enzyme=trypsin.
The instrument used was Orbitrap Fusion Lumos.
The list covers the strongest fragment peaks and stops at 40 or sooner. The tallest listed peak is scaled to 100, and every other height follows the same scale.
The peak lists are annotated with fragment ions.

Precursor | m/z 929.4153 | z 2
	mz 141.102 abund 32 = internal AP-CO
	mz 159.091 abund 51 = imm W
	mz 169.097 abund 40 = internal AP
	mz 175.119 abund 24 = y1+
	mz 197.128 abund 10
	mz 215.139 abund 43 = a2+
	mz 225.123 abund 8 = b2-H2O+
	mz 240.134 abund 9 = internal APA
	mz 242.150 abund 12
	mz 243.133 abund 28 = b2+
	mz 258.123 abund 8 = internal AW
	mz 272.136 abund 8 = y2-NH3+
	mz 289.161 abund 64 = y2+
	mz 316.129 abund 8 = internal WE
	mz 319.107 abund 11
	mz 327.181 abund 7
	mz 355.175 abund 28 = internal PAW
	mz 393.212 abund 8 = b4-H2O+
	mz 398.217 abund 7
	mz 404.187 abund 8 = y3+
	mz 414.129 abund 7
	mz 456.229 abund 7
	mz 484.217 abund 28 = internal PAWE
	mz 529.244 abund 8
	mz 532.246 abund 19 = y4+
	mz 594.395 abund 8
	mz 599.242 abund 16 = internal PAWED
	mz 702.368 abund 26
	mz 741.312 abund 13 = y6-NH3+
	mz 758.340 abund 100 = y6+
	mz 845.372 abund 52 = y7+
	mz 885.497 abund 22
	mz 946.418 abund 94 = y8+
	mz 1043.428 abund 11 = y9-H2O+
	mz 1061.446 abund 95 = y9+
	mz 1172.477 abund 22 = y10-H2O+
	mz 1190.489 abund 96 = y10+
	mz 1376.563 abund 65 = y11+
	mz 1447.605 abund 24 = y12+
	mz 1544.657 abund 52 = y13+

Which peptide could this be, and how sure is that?
ELAPAWEDTSPEQDNR 0.99

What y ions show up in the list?
y1, y2, y3, y4, y6, y7, y8, y9, y10, y11, y12 and y13.

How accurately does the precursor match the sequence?
Theoretical m/z 929.4161; mass error -0.9 ppm.

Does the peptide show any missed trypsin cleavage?
The peptide contains none.